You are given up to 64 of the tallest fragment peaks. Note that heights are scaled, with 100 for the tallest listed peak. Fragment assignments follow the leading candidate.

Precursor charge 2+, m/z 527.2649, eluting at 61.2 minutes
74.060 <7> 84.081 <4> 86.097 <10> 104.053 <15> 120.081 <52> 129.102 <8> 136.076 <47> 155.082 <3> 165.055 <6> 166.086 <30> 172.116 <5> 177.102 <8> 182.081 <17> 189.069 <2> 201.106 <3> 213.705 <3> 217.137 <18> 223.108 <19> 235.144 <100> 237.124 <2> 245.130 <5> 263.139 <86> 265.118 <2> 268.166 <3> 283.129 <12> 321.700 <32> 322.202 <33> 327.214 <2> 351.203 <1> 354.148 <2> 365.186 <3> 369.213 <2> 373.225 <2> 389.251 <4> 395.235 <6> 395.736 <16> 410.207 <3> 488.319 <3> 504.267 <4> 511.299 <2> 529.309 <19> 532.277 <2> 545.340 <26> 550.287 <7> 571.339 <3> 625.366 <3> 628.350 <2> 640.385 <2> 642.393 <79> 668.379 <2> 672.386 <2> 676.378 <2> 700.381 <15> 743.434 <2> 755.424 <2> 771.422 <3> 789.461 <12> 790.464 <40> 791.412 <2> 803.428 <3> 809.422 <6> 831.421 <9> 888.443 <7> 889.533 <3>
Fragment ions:
y(1) +F: 166.086
y(2) +G: 223.108
y(3) +M: 354.148
b(3) +VAR: 327.214
b(5) +LM: 571.339
b(6) +E: 700.381
b(7) +M: 831.421
b(8) +G: 888.443
a(6): 672.386
a(7): 803.428
imm. L/I: 86.097
imm. M: 104.053
imm. F: 120.081
Proposed peptides:
- VARLMEMGF: very strong
Modified residues: none | Formula: C46H76N12O12S2 | Explained intensity: 20% | From protein: Ubiquitin-associated domain-containing protein 2 (UBAC2, Q8NBM4) | Residues: 310-318 | Taxon: Homo sapiens | Measured neutral mass: 1052.515 Da | Residues whose order the peaks leave open: V1-R3, L4-M5
Looks chimeric with: YVFPGVTRL/2 at m/z 526.30, with b(2) 263.139, y(3) 389.251, b(3) 410.207, y(4) 488.319, y(5) 545.340, y(6) 642.393, y(7) 789.461

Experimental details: Species in the dataset: Homo sapiens and Human immunodeficiency virus 1. Conditions of this sample: strain: CD4.221-C*12:02; material: B lymphoblastoid cells; treatment: HIV-1 NL4-3 PolV472A infection; genotype: virus Pol V472A mutant; time: 3 days post infection; extract: HLA class I peptides (W6/32 immunoprecipitation); fraction: even fraction pool. Was there a digestion step? No, the peptides were measured without protease treatment. Data acquired on Q Exactive HF.